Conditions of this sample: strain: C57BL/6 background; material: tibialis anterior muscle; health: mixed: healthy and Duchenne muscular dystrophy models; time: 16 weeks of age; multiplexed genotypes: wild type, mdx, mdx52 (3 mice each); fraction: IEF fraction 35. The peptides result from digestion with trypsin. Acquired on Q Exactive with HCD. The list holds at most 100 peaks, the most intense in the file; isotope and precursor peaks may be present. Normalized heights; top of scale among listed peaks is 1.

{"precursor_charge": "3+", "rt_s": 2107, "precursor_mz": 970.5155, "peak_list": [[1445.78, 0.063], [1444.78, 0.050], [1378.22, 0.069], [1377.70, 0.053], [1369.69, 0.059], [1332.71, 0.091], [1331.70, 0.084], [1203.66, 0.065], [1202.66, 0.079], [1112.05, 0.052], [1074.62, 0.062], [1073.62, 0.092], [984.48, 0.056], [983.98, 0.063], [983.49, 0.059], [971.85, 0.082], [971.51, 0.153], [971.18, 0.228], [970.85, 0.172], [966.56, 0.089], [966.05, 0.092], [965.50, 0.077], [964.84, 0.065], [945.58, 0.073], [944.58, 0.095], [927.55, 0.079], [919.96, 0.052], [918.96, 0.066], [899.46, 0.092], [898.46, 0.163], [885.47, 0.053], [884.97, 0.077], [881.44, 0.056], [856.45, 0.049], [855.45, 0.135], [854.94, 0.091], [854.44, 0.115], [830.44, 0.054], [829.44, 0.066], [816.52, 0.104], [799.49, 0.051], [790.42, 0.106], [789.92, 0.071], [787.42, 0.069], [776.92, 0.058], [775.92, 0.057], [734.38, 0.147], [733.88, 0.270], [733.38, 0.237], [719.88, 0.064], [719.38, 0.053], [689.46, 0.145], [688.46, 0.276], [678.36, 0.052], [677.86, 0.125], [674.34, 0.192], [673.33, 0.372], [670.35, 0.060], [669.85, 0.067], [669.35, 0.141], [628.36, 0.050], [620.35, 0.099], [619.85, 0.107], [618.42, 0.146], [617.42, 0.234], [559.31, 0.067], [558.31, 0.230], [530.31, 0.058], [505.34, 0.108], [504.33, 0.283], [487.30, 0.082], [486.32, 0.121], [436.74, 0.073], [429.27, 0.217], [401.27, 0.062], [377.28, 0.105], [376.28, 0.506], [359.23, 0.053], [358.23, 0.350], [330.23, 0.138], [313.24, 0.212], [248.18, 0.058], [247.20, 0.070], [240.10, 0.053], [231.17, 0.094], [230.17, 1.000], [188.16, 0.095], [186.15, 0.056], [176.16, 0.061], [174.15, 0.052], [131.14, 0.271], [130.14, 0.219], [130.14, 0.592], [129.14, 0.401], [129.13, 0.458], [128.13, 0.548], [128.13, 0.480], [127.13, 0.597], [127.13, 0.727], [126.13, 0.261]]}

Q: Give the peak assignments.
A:
y1+ 376.28
y2+ 504.33
y3+ 617.42
y4+ 688.46
y5+ 816.52
y6+ 944.58
y7+ 1073.62
y8+ 1202.66
y9+ 1331.70
y10+ 1444.78
b1+ 358.23
b2+ 429.27
b3+ 558.31
b4+ 673.33
b5+ 829.44
b7++ 669.35
b8++ 733.38
b9++ 789.92
b10++ 854.44
b11++ 918.96
b12++ 983.49
y2-H2O+ 486.32
y2-NH3+ 487.30
y5-NH3+ 799.49
y6-NH3+ 927.55
a1+ 330.23
a2+ 401.27
a3+ 530.31
p-NH3+++ 964.84
whole tag 230.17
reporter ion 126.13
reporter ion 127.13
reporter ion 127.13
reporter ion 128.13
reporter ion 128.13
reporter ion 129.13
reporter ion 129.14
reporter ion 130.14
reporter ion 130.14
reporter ion 131.14
whole tag M+1 231.17
b1+ M+1 359.23
y1+ M+1 377.28
y2+ M+1 505.34
b3+ M+1 559.31
y3+ M+1 618.42
b7++ M+1 669.85
b7++ M+2 670.35
b4+ M+1 674.34
y4+ M+1 689.46
b8++ M+1 733.88
b8++ M+2 734.38
b9++ M+1 790.42
b5+ M+1 830.44
b10++ M+1 854.94
b10++ M+2 855.45
y6+ M+1 945.58
b12++ M+1 983.98
b12++ M+2 984.48
y7+ M+1 1074.62
y8+ M+1 1203.66
y9+ M+1 1332.71
y10+ M+1 1445.78

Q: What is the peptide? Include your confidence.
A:
#1 [TMT6plex]-QAEDRC[Trioxidation]K[TMT6plex]QLEEEQQALQK[TMT6plex] (90%)

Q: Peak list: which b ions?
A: b1, b2, b3, b4, b5, b7, b8, b9, b10, b11 and b12.

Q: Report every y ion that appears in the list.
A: y1, y2, y3, y4, y5, y6, y7, y8, y9 and y10.